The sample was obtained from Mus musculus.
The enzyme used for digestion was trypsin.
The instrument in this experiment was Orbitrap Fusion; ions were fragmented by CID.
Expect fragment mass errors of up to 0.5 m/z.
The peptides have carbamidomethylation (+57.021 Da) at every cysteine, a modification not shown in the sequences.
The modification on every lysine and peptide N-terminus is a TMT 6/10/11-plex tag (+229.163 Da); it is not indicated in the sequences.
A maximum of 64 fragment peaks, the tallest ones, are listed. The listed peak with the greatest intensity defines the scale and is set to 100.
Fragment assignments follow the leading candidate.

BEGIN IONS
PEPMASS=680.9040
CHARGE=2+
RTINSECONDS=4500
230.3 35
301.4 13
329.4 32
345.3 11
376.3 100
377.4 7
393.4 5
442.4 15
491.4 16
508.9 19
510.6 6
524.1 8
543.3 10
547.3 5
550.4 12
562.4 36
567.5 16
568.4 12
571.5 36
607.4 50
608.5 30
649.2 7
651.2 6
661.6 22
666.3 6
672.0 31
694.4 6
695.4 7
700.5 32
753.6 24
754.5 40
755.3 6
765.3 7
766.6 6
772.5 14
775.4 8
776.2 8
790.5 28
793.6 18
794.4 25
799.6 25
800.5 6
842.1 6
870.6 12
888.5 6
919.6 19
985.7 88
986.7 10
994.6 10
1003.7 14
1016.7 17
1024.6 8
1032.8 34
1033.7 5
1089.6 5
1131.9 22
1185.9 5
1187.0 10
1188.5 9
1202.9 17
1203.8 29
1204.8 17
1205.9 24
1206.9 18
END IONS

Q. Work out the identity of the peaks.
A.
m/z 376.3: y1 +K
m/z 491.4: y2 +D
m/z 562.4: y3 +A
m/z 661.6: y4 +V
m/z 790.5: y5 +E
m/z 919.6: y6 +E
m/z 1032.8: y7 +L
m/z 329.4: b1 +V
m/z 442.4: b2 +L
m/z 571.5: b3 +E
m/z 700.5: b4 +E
m/z 799.6: b5 +V
m/z 870.6: b6 +A
m/z 985.7: b7 +D
m/z 301.4: a1
m/z 672.0: prec-18^2
m/z 377.4: y1 13C
m/z 800.5: b5 13C
m/z 986.7: b7 13C
m/z 1033.7: y7 13C

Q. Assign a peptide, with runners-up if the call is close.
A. VLEEVADK
Estimated probability: 0.99
Other candidates: n/a

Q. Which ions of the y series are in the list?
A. y1, y2, y3, y4, y5, y6 and y7.

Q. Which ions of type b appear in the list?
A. b1, b2, b3, b4, b5, b6 and b7.

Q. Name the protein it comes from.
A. Tripartite motif-containing protein 72 (Trim72, Q1XH17), residues 225 to 232.

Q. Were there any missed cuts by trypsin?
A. No.